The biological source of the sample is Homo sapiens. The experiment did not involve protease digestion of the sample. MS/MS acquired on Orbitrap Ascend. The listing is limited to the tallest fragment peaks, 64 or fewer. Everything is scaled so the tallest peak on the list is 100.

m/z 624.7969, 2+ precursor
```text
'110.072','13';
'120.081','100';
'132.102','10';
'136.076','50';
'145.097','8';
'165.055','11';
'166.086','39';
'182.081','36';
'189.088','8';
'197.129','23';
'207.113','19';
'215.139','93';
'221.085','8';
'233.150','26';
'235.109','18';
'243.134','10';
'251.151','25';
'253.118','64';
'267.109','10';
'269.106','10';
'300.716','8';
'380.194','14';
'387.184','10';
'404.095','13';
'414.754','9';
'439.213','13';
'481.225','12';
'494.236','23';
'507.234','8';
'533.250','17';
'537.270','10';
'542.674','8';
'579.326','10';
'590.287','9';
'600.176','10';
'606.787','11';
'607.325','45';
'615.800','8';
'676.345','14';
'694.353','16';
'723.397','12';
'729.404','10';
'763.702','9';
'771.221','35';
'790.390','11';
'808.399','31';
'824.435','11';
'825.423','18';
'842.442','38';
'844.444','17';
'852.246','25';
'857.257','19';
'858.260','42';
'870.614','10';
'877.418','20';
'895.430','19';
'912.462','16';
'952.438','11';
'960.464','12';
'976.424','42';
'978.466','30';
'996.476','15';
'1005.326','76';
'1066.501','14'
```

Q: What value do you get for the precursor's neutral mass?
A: 1247.579 Da = 2 × (m/z − 1.00728).

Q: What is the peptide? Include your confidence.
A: LHENISNSTSF
ID confidence: 99%

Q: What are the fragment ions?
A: {"166.086": "y1", "253.118": "y2", "251.151": "b2", "380.194": "b3", "494.236": "b4", "607.325": "b5", "694.353": "b6", "808.399": "b7", "895.430": "b8", "996.476": "b9", "235.109": "y2-H2O", "676.345": "b6-H2O", "790.390": "b7-H2O", "877.418": "b8-H2O", "439.213": "b8-H2O++", "978.466": "b9-H2O", "533.250": "b10-H2O++", "579.326": "a5", "189.088": "ST internal", "267.109": "HE internal", "110.072": "imm(H)", "120.081": "imm(F)"}

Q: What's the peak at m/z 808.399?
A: The identity of the m/z 808.399 peak is b7: the first 7 residues (LHENISN), charge 1+.